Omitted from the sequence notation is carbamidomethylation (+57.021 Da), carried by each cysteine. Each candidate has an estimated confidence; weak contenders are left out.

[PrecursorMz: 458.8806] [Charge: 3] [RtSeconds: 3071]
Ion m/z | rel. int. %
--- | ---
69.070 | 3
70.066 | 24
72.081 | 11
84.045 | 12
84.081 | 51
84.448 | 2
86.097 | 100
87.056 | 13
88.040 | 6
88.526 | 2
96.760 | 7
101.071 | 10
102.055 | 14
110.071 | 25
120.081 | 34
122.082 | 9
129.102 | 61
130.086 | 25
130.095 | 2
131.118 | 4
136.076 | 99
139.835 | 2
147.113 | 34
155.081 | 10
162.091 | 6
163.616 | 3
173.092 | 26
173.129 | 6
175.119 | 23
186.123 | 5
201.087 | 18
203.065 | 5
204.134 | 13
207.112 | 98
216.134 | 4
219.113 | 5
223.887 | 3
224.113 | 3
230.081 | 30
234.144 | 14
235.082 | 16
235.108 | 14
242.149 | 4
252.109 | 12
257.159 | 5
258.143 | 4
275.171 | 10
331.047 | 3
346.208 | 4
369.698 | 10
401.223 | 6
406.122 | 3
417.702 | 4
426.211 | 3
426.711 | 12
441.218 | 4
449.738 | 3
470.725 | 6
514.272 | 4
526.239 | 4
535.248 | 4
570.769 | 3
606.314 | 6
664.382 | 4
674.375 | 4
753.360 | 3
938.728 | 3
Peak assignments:
y1	175.119
y6^2+	369.698
y8^2+	470.725
y9^2+	535.248
y10^2+	570.769
b2	235.108
y9-H2O^2+	526.239
a2	207.112
imm. E-H2O	84.045
imm. K-NH3	84.081
imm. N	87.056
imm. D	88.040
imm. E	102.055
imm. F	120.081
imm. Y	136.076
Possible identities:
- SFAESDASNKYR | 0.90
Modified residues: none; Theoretical neutral mass: 1373.6212 Da; Bond coverage: 5 of 11; Precursor neutral mass: 1373.620 Da; Residues whose order the peaks leave open: S1-F2, S5-D6, A7-Y11

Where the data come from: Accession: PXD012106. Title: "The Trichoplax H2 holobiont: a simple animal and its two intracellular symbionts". The biological source of the sample is Trichoplax sp. H2. The digest was prepared with trypsin. Instrument: Q Exactive, HCD.